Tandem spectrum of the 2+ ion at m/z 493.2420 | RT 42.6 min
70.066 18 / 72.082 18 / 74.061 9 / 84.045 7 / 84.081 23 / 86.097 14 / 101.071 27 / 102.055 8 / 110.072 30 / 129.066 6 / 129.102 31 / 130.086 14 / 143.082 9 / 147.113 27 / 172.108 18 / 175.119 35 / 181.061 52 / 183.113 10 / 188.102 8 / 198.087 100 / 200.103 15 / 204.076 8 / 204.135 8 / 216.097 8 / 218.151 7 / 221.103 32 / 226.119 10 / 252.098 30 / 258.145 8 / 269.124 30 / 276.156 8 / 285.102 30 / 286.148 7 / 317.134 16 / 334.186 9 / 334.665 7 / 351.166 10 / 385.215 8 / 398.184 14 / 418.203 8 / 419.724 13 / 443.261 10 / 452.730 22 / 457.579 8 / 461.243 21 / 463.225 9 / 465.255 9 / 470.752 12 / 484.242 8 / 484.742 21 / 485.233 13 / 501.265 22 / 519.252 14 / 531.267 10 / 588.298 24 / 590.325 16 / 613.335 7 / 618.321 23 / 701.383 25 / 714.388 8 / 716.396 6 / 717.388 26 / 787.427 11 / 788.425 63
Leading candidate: M[Oxidation]HLSPQEK
Match probability: 0.99
Formula: C41H68N12O14S
Theoretical neutral mass: 984.4699 Da
Mass error: -0.4 ppm
Bond coverage: 6 of 7
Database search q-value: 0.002
Precursor neutral mass: 984.469 Da
Residues whose order the peaks leave open: P5-Q6
Fragment assignments: imm P = 70.066, imm E-H2O = 84.045, imm K-NH3 = 84.081, imm L/I = 86.097, imm Q = 101.071, imm E = 102.055, imm H = 110.072, y1-H2O = 129.102, y1-NH3 = 130.086, y1 = 147.113, b2-CH4SO = 221.103, y2-H2O = 258.145, y2 = 276.156, b2 = 285.102, b3-CH4SO = 334.186, b3 = 398.184, y7++ = 419.724, p-CH4SO++ = 461.243, y4 = 501.265, y5 = 588.298, y6 = 701.383

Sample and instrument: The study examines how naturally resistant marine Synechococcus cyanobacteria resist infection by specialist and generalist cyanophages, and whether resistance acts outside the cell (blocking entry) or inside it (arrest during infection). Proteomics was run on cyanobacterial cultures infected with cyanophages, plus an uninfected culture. Conditions of this sample: organism: Synechococcus; treatment: cyanophage infection. enzyme=trypsin. Instrument used: Q Exactive. Fragmentation used: HCD.